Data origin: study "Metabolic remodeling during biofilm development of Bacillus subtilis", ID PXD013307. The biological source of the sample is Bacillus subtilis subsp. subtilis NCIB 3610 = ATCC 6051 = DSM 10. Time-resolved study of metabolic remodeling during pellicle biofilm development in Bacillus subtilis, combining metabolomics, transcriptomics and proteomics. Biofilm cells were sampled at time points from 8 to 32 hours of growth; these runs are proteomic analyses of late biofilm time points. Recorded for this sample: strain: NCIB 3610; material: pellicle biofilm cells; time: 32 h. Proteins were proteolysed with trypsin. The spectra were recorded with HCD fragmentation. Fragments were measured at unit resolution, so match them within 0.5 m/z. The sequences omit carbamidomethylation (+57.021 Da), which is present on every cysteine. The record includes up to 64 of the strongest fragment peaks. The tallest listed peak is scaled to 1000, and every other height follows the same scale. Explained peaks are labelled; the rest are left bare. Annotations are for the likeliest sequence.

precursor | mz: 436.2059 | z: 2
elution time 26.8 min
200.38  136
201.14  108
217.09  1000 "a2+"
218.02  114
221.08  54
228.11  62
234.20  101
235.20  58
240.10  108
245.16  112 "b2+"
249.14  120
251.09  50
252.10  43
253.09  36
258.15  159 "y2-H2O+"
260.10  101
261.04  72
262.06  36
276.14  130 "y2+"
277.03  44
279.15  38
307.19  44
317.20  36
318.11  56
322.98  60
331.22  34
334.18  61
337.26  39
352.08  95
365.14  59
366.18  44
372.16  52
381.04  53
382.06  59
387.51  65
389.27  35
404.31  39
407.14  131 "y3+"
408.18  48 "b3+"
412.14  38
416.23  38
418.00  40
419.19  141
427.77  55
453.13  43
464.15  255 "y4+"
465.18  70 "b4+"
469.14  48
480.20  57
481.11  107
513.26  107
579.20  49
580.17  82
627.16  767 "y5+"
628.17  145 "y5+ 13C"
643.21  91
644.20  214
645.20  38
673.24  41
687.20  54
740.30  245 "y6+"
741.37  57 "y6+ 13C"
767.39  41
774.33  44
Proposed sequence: MIYGMEK (confidence 99%)
Modifications: none; Calculated mass: 870.3979 Da; Mass error: -0.8 ppm; Backbone bonds with an ion: 5 of 6; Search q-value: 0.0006; Organism: Bacillus subtilis; Measured neutral mass: 870.397 Da; Order not fixed by the main ion series: E6-K7